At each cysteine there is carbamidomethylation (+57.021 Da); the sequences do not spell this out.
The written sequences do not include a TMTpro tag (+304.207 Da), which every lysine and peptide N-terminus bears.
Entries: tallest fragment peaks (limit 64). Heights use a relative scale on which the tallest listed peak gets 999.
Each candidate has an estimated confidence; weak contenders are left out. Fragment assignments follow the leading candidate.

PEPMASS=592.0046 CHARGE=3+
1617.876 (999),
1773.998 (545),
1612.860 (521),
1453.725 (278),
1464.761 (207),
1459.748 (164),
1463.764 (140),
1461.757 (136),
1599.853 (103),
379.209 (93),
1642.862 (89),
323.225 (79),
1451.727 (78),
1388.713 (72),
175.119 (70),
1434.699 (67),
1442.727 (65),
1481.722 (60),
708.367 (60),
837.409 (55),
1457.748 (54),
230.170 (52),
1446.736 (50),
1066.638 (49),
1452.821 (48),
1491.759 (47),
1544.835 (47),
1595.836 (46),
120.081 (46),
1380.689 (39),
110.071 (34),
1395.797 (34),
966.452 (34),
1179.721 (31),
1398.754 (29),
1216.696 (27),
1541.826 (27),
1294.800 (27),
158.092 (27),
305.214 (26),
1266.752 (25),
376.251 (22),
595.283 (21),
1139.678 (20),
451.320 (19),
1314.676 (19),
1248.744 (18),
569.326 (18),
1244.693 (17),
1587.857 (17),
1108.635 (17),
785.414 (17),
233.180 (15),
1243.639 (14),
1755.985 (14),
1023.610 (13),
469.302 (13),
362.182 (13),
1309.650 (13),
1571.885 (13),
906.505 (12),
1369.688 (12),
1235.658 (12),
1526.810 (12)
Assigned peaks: 120.081 [imm(F)], 158.092 [y1-17], 175.119 [y1], 305.214 [cleaved tag], 362.182 [y3-17], 376.251 [b1], 379.209 [y3], 469.302 [b3(2+)], 595.283 [y5], 708.367 [y6], 837.409 [y7], 966.452 [y8], 1066.638 [b4], 1179.721 [b5], 1248.744 [b6-18], 1266.752 [b6], 1395.797 [b7], 1398.754 [y9], 1452.821 [b8], 1773.998 [precursor]
Assignment: AKEELSEGFR
P(correct): 0.90
Formula: C66[13C]14H130N16[15N]4O24; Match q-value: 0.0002; From protein: Trimeric intracellular cation channel type A (Tmem38a, A6ZIQ8); Residues: 280-289; Species: Rattus norvegicus; Observed mass: 1772.992 Da; Order taken from the database: none

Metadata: Source species: Rattus norvegicus. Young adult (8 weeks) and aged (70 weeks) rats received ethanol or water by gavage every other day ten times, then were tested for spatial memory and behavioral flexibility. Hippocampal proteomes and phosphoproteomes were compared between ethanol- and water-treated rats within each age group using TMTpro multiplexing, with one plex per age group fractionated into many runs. Sample conditions: material: hippocampus; time: young adult (8 weeks old at start); tmt mix: ethanol gavage and water gavage rats; fraction: 24. Proteolysis was carried out with trypsin. Spectra from Q Exactive HF.